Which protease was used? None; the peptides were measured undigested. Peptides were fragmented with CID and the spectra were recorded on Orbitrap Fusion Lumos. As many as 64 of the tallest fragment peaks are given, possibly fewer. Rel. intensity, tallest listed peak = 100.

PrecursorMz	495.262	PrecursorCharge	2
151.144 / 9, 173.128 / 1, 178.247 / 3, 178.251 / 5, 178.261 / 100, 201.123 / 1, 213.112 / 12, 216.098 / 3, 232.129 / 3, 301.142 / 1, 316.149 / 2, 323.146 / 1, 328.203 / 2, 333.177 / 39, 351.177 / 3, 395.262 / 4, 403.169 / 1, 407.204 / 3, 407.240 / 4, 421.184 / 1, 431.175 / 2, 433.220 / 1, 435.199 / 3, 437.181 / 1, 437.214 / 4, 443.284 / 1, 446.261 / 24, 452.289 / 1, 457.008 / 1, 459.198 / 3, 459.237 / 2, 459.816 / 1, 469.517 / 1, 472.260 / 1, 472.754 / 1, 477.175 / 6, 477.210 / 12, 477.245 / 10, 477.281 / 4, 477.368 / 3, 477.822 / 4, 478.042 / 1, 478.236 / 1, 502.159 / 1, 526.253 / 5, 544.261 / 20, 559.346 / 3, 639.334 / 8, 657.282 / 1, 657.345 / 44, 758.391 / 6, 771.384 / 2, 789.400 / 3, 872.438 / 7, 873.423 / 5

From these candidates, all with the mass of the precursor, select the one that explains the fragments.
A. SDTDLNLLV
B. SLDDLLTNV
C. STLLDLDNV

B, that is, SLDDLLTNV.

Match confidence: near certain
Marked peaks:
232.129 y2
333.177 y3
446.261 y4
559.346 y5
789.400 y7
201.123 b2
316.149 b3
431.175 b4
544.261 b5
657.345 b6
758.391 b7
872.438 b8
771.384 y7-H2O
526.253 b5-H2O
639.334 b6-H2O
173.128 a2
216.098 internal TN